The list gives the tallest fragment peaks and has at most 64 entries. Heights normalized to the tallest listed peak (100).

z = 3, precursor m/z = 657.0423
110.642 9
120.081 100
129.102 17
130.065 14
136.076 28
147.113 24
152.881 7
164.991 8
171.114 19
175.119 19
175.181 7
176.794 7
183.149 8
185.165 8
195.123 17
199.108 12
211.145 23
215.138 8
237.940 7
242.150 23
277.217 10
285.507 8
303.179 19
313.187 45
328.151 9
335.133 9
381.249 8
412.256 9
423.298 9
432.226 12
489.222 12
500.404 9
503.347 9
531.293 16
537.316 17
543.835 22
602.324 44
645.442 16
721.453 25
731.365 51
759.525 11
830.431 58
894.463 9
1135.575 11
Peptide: IQAVPLVLGTFVEAVEAGR
Estimated probability: 99%
Molecular formula: C90H149N23O26; Calculated mass: 1968.1044 Da; Precursor error: +0.3 ppm; Explained intensity: 61%; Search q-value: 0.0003; Protein match: Proteasome regulatory ATPase subunit 3 (Tb06.3A7.520, D6XHJ3); Protein positions: 66-84; Measured neutral mass: 1968.105 Da
Fragment assignments:
* 120.081 = imm(F)
* 830.431 = y(8)
* 731.365 = y(7)
* 313.187 = b(3)
* 602.324 = y(6)
* 721.453 = b(7)
* 211.145 = PL internal
* 242.150 = b(2)
* 175.119 = y(1)
* 171.114 = AV internal
* 303.179 = y(3)
* 531.293 = y(5)
* 432.226 = y(4)
* 1135.575 = y(11)
* 412.256 = b(4)
* 423.298 = PLVL internal
* 381.249 = AVPL internal
* 183.149 = PL-CO internal

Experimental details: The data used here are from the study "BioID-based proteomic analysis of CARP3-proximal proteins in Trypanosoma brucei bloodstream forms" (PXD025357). The material is from Trypanosoma brucei. The sample: material: cells; time: bloodstream form. Protein cleavage by trypsin. Note that the instrument was Q Exactive. Peaks come from MaxQuant's processed lists, in which most multiply charged fragments are given as 1+.